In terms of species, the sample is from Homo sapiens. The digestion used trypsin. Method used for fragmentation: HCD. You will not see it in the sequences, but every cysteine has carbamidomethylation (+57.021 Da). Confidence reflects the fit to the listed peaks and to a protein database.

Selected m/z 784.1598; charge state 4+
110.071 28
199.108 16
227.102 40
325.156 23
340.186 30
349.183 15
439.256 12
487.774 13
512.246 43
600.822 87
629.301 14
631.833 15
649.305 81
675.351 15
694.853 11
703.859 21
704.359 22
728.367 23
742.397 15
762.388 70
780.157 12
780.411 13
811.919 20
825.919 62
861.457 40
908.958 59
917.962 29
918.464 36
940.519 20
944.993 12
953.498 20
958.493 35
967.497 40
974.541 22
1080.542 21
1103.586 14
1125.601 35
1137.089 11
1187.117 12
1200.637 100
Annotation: 349.183 is y(3) +SSR, 512.246 is y(4) +Y, 649.305 is y(5) +H, 325.156 is y(5)(2+), 762.388 is y(6) +L, 861.457 is y(7) +V, 974.541 is y(8) +L, 487.774 is y(8)(2+), 1103.586 is y(9) +E, 1200.637 is y(10) +P, 600.822 is y(10)(2+), 742.397 is y(13)(2+) +PSV, 629.301 is b(5), 728.367 is b(6) +V, 940.519 is b(8) +VL, 1125.601 is b(10) +GQ, 631.833 is b(11)(2+) +H, 675.351 is b(12)(2+) +S, 703.859 is b(13)(2+) +G, 825.919 is b(15)(2+) +PF, 917.962 is b(17)(2+) +PS, 967.497 is b(18)(2+) +V, 1080.542 is b(20)(2+) +PE, 1137.089 is b(21)(2+) +L, 694.853 is b(13)-H2O(2+), 908.958 is b(17)-H2O(2+), 958.493 is b(18)-H2O(2+), 199.108 is internal PE-CO, 227.102 is internal PE, 340.186 is internal PEL, 439.256 is internal VPEL, 110.071 is immonium H, 704.359 is b(13)(2+) M+1, 918.464 is b(17)(2+) M+1
Leading candidate: TRENQVVLGQHSGPFPSVPELVLHYSSR
Chance of being right: 99%
Molecular formula: C139H217N41O42; Monoisotopic mass: 3132.6105 Da; Protein's organism: Homo sapiens; Precursor neutral mass: 3132.610 Da